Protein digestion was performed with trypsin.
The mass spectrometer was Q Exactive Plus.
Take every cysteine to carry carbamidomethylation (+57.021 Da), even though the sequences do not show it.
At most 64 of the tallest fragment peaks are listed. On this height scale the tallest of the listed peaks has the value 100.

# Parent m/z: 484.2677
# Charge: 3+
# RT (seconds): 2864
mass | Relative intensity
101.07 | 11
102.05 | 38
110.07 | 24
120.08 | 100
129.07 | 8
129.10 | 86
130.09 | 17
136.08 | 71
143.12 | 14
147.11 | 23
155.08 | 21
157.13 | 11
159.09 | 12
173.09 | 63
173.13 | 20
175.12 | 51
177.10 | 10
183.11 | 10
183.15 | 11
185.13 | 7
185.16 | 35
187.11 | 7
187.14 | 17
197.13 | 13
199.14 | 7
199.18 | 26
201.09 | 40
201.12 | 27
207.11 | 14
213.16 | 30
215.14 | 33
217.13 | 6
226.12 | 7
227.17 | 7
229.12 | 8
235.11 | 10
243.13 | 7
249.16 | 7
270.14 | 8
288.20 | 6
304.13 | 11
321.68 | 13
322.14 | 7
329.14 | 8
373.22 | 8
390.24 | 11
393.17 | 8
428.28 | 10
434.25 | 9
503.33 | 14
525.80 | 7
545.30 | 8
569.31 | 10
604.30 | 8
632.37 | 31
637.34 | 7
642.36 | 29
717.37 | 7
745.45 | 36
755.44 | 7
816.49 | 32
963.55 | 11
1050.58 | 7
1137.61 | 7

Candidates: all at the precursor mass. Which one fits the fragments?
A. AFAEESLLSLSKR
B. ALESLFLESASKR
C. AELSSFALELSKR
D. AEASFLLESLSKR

The answer is AELSSFALELSKR, option C.

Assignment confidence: very high
Fragment assignments:
175.12	y1
390.24	y3
503.33	y4
632.37	y5
745.45	y6
373.22	y6++
816.49	y7
963.55	y8
1050.58	y9
525.80	y9++
1137.61	y10
569.31	y10++
201.09	b2
173.09	a2
304.13	internal-SSF-H2O
322.14	internal-SSF
393.17	internal-SSFA
102.05	immonium E
120.08	immonium F